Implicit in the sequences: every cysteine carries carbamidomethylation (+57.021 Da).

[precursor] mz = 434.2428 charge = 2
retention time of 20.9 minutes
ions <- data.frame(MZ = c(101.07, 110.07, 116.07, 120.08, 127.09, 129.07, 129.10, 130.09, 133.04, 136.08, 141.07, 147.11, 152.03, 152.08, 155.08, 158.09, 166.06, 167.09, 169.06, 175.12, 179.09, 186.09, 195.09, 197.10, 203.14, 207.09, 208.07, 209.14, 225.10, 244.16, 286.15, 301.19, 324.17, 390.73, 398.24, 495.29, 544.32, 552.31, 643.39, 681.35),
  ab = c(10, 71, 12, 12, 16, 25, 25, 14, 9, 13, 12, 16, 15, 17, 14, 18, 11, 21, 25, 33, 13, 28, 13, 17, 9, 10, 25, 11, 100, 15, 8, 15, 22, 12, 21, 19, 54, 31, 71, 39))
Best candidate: SHVLQQR 98%
Modified residues: none
Intensity explained: 46%
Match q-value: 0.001
Order not shown by the fragments: L4-Q6
Fragment ions:
- b2, 225.10
- imm H, 110.07
- y5, 643.39
- y4, 544.32
- y1, 175.12
- b3, 324.17
- y1-NH3, 158.09
- a2, 197.10
- y6^2, 390.73
- b2-H2O, 207.09
- imm Q, 101.07
- y2-NH3, 286.15
Probably co-isolated: GQEGPPGPK/2 at m/z 433.72, with y1 147.11, b2 186.09, y2 244.16, y3 301.19, y4 398.24, y5 495.29, y6 552.31, y7 681.35

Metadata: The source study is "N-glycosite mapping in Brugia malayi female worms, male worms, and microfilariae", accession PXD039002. Organism: Brugia malayi. Experimental condition: material: microfilariae; time: microfilariae; treatment: PNGase F deglycosylation in 18O water; extract: total tryptic peptides (no enrichment). The sample was digested using trypsin. These are HCD spectra acquired on Q Exactive.